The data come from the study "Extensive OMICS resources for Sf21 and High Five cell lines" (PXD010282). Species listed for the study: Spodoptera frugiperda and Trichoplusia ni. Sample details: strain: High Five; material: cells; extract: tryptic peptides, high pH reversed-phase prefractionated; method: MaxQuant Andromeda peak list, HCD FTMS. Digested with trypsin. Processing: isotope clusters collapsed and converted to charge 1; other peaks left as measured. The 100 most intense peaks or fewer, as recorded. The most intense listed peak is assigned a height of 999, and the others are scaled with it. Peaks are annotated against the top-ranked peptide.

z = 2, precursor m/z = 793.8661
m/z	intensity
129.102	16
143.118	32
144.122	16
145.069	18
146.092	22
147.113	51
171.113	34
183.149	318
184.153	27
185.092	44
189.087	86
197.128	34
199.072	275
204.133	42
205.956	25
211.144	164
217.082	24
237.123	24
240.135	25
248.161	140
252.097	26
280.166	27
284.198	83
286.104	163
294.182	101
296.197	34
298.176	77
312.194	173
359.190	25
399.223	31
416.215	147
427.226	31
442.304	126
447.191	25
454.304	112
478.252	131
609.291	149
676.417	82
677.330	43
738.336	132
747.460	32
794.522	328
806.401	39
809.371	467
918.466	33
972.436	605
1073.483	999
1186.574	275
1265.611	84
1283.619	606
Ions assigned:
* 147.113 = y1 +K
* 248.161 = y2 +T
* 478.252 = y4 +TE
* 609.291 = y5 +M
* 738.336 = y6 +E
* 809.371 = y7 +A
* 972.436 = y8 +Y
* 1073.483 = y9 +T
* 1186.574 = y10 +L
* 1283.619 = y11 +P
* 217.082 = b2 +DT
* 129.102 = y1-H2O
* 359.190 = y3-H2O
* 1265.611 = y11-H2O
* 199.072 = b2-H2O
* 286.104 = b3-H2O
* 189.087 = a2
* 183.149 = int(PL-CO)
* 185.092 = int(SP)
* 211.144 = int(PL)
* 280.166 = int(SPL-H2O)
* 294.182 = int(PLT-H2O)
* 298.176 = int(SPL)
* 312.194 = int(PLT)
* 399.223 = int(TSPL)
* 184.153 = int(PL-CO) iso1
Assignment: DTSPLTYAEMTETK [0.99]
Elemental formula: C67H107N15O27S; Precursor error: -0.3 ppm; Share of listed intensity explained: 79%; Backbone bonds with an ion: 11 of 13; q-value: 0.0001; From protein: Alanine--tRNA ligase (LOC113504918, A0A7E5WRG9); Residues: 973-986; Residues the ladder does not order: D1-T2, T11-E12